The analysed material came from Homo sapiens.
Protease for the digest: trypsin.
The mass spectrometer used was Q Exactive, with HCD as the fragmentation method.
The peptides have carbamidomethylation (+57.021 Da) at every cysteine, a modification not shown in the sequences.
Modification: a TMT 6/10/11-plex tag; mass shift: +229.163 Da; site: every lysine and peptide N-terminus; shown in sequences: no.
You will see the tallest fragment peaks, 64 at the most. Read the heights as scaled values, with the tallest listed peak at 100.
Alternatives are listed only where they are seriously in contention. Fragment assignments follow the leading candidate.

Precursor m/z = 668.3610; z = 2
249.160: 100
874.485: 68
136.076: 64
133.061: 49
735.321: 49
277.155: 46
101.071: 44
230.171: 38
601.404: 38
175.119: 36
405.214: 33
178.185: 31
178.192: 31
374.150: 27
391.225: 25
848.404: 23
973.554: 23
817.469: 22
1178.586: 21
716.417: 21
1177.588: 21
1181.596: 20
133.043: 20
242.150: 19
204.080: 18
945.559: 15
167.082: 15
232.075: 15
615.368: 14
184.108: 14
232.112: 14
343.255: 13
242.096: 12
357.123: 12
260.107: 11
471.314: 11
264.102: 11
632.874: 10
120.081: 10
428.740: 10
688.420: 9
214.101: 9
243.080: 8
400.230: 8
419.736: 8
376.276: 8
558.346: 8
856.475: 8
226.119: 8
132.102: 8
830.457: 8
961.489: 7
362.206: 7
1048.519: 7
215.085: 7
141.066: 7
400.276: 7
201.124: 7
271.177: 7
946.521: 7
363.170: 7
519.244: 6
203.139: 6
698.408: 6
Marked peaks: 175.12 y1; 601.40 y5; 946.52 y8; 519.24 b2; 735.32 b4; 848.40 b5; 961.49 b6; 1048.52 b7; 271.18 y2-NH3; 362.21 a1; 133.04 imm C(cam); 230.17 intact tag
Sequence: CETDLLSIR
Match probability: 0.99
Molecular formula: C53[13C]4H99N14[15N]O19S
Calculated mass: 1334.7067 Da
Error: +0.6 ppm
Intensity explained: 20%
Bonds covered: 7 of 8
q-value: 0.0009
From protein: Annexin A9 (ANXA9, O76027)
Location: 301-309
Observed mass: 1334.707 Da